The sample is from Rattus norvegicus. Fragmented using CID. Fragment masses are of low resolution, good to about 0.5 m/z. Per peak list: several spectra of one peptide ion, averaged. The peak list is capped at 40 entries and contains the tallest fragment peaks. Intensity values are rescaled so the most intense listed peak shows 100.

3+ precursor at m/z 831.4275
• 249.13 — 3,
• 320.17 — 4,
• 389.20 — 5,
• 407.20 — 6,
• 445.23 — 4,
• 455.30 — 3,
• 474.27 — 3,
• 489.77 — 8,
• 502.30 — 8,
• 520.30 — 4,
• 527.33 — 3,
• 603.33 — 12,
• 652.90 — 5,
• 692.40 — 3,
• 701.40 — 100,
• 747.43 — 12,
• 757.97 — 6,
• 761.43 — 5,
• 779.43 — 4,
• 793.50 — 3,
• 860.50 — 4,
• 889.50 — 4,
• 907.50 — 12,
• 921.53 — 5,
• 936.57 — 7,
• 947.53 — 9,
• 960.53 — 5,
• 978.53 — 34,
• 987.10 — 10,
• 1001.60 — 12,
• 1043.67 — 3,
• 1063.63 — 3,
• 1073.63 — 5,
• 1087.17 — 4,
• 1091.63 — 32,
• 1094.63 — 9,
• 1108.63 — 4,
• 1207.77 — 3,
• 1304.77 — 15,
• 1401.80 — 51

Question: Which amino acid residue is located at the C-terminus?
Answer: Arginine [R].

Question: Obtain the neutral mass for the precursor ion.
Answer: Take the m/z, subtract 1.00728, multiply what remains by 3, and you get 2491.261 Da.

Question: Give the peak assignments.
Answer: {"527.33": "y_4", "747.43": "y_6 +GY", "860.50": "y_7 +L", "947.53": "y_8 +S", "474.27": "y_8++", "1094.63": "y_9 +F", "1207.77": "y_10 +L", "1304.77": "y_11 +P", "652.90": "y_11++", "1401.80": "y_12 +P", "701.40": "y_12++", "757.97": "y_13++ +L", "793.50": "y_14++ +A", "936.57": "y_17++ +GTQ", "987.10": "y_18++ +T", "1087.17": "y_20++ +SL", "249.13": "b_2 +Q[Gln->pyro-Glu]H", "320.17": "b_3 +A", "407.20": "b_4 +S", "520.30": "b_5 +L", "779.43": "b_8 +TGT", "907.50": "b_9 +Q", "978.53": "b_10 +A", "489.77": "b_10++", "1091.63": "b_11 +L", "692.40": "y_12-H2O++", "389.20": "b_4-H2O", "502.30": "b_5-H2O", "603.33": "b_6-H2O", "761.43": "b_8-H2O", "889.50": "b_9-H2O", "960.53": "b_10-H2O", "1073.63": "b_11-H2O"}

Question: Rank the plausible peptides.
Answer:
- Q[Gln->pyro-Glu]HASLTGTQALPPLFSLGYHQSR, probability 99%

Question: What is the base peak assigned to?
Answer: m/z 701.40 = y_12++; the last 12 residues (PPLFSLGYHQSR), charge 2+.

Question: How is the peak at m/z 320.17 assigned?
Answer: At m/z 320.17 the ion is b_3, which denotes the first 3 residues (QHA), charge 1+.

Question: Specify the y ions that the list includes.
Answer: y4, y6, y7, y8, y9, y10, y11, y12, y13, y14, y17, y18 and y20.